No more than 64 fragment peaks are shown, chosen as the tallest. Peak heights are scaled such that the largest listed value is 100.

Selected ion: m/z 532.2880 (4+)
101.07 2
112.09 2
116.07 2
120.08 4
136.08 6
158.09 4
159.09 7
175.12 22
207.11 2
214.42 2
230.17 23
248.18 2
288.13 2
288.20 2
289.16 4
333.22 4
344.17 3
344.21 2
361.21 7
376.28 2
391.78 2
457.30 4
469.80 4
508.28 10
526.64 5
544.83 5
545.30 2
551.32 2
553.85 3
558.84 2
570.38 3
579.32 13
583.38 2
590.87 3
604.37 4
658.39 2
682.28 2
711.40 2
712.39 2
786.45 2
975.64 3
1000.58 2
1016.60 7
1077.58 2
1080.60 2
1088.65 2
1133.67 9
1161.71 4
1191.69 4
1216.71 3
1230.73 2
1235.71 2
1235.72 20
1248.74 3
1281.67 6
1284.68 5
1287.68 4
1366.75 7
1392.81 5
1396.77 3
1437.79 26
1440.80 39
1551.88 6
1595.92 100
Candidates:
1. [+229.1629]-IFQK[+229.1629]GESPVDYDGGR | high, 90%
Error: +0.9 ppm | Intensity explained: 18% | Cleavages seen: 6 of 14 | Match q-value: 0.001 | Order taken from the database: I1-K4, G5-E6, P8-V9, D10-D12
Explained peaks:
y_1: 175.12
y_3: 289.16
y_6: 682.28
b_4: 975.64
b_6: 1161.71
b_7: 1248.74
y_1-17: 158.09
b_7-18: 1230.73
Imm-Q: 101.07
Imm-R-17: 112.09
Imm-F: 120.08
Imm-Y: 136.08
cleaved tag: 230.17

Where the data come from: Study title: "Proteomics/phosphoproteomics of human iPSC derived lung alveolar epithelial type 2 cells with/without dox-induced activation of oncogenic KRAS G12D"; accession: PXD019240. The sample under study is from Homo sapiens. Sample details: strain: iPSC line with NKX2-1 GFP and SFTPC tdTomato reporters; material: iPSC-derived alveolar epithelial type 2 cells; genotype: doxycycline-inducible KRAS G12D in AAVS1; extract: whole proteome; tmt mix: doxycycline vs vehicle. Digested with trypsin. Which instrument? Q Exactive HF-X. Charge deconvolution was applied to those fragments whose charge was readable.